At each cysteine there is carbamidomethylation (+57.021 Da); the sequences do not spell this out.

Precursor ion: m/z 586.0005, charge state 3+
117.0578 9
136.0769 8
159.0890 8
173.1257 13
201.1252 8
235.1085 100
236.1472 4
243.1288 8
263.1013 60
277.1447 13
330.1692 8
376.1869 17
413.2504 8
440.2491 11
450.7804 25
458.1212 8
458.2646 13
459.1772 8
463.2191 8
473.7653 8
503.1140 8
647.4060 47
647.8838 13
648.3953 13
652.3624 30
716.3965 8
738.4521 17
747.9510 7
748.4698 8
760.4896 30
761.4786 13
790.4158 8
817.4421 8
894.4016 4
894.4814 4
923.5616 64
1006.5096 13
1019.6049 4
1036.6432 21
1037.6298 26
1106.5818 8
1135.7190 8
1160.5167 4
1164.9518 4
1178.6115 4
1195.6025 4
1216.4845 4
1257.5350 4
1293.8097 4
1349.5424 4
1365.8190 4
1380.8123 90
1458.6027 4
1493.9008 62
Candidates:
  DFLSGTVLYLTSLAKK (almost certain, 99%)
Mods: none | Precursor error: -1.2 ppm | Backbone bonds with an ion: 8 of 15 | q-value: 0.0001 | Measured neutral mass: 1754.980 Da | Order not fixed by the main ion series: D1-F2, G5-T6, T11-K16
Annotated peaks: a2 = 235.11 | y13 = 1380.81 | y8 = 923.56 | y14 = 1493.90 | b2 = 263.10 | y6 = 647.41 | y7 = 760.49 | y9 = 1036.64 | b3 = 376.19 | y14-H2O++ = 738.45 | y10 = 1135.72 | imm(Y) = 136.08 | int LS = 201.13 | b4 = 463.22 | y9-NH3 = 1019.60

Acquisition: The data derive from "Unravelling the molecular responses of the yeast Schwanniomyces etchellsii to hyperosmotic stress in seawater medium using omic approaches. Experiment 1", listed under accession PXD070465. Experimental condition: organism: Schwanniomyces etchellsii; strain: CECT 11406; material: yeast cells. The digesting enzyme was trypsin. Measured on TripleTOF 6600+.